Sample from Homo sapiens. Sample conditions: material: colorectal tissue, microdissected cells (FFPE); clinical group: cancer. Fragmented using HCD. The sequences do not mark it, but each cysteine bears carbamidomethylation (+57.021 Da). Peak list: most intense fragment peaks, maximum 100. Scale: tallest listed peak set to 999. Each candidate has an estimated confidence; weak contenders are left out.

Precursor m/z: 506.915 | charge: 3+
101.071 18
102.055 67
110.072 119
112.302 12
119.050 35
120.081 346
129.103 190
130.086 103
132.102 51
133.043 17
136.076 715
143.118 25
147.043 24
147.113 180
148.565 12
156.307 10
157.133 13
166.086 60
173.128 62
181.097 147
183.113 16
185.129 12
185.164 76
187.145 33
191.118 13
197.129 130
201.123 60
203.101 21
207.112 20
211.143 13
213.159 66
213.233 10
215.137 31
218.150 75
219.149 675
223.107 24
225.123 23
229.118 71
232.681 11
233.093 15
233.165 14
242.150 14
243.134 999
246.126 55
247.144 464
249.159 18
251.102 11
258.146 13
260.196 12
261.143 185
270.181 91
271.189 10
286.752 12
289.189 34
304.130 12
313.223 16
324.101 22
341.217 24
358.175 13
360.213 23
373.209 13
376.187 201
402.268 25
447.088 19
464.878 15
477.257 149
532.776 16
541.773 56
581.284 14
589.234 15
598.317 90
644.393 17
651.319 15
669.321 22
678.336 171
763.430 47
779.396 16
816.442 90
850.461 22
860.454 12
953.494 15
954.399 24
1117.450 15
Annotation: 102.055 imm E | 110.072 imm H | 129.103 y1-H2O | 130.086 y1-NH3 | 133.043 imm C(cam) | 136.076 imm Y | 147.113 y1 | 201.123 y2-NH3 | 218.150 y2 | 289.189 y3 | 324.101 b2 | 402.268 y4 | 477.257 y9^2 | 532.776 y10-H2O^2 | 541.773 y10^2 | 598.317 y11^2 | 644.393 y6 | 669.321 y12-H2O^2 | 678.336 y12^2 | 816.442 y8 | 953.494 y9 | 1117.450 b9
Assignment: YCIEHGDLELAAK
Chance of being right: 0.99
Mods: only the fixed ones
Calculated mass: 1517.7184 Da
Explained intensity: 33%
Protein match: MICOS complex subunit MIC60 (IMMT, Q16891)
Protein's organism: Homo sapiens
Order taken from the database: G6-D7, L8-E9